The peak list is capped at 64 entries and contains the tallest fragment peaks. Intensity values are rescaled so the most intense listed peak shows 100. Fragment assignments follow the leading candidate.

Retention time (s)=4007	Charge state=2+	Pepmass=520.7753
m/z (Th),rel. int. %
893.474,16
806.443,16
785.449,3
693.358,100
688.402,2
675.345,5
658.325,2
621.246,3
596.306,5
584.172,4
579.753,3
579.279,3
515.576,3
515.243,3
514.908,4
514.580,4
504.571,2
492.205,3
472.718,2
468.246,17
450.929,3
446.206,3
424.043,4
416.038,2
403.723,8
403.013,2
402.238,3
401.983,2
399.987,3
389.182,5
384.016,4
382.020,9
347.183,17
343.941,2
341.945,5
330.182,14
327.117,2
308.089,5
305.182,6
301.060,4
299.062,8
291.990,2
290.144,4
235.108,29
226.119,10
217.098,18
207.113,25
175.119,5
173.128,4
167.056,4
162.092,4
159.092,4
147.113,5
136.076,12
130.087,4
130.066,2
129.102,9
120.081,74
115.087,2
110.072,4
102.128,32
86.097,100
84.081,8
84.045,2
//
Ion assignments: 84.05 immonium Q-17 | 84.08 immonium K-17 | 86.10 immonium L/I | 120.08 immonium F | 129.10 y1-18 | 130.09 y1-17 | 136.08 immonium Y | 147.11 y1 | 207.11 a2 | 217.10 b2-18 | 226.12 internal PQ | 235.11 b2 | 290.14 y5-17(2+) | 305.18 y3 | 330.18 b3-18 | 347.18 y6(2+) | 389.18 internal PQY | 403.72 y7(2+) | 446.21 internal PQYG | 468.25 y4 | 579.28 y5-17 | 596.31 y5 | 675.35 y6-18 | 693.36 y6 | 806.44 y7 | 893.47 y8
First choice: FSLPQYGTK
Assignment confidence: 0.99
Also possible: nothing close
Precursor error: +2.1 ppm
Measured neutral mass: 1039.536 Da
Residues whose order the peaks leave open: G7-T8

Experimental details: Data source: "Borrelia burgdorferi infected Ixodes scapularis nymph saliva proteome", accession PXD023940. Recorded for this sample: organism: Ixodes scapularis; material: saliva. The protein sample was treated with trypsin for digestion. MS instrument: Q Exactive.